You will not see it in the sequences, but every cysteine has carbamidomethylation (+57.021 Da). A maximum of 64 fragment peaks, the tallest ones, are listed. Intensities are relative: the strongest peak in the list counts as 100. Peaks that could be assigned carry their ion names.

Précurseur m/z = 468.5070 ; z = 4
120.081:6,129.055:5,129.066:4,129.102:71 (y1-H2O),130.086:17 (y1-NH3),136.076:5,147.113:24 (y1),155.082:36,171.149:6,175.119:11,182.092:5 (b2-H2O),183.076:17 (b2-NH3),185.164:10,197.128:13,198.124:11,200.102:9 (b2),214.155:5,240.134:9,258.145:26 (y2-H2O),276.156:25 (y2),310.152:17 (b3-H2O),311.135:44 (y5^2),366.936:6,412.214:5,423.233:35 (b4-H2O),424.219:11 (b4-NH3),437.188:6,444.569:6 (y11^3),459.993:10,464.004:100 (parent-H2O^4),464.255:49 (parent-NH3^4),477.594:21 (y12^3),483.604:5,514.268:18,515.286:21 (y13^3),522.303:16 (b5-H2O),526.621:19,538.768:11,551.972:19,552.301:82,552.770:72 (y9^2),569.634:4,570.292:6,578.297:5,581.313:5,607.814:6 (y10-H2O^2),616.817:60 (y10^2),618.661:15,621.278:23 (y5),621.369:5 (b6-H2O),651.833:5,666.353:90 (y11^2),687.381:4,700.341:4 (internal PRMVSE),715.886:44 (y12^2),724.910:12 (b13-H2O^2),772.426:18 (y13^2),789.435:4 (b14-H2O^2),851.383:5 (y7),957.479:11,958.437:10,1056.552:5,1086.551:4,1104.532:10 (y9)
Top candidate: QAQIVVKPRMVSEEEK, high, 99%
Modifications: none
Formula: C80H139N23O26S
Explained intensity: 70%
Bonds covered: 10 of 15
Source protein: Coiled-coil domain-containing protein 43 (CCDC43, Q96MW1)
Location: 110-125
Measured neutral mass: 1869.999 Da

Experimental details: Sample organism: Homo sapiens. Digestion protease: trypsin. Fragmented using HCD.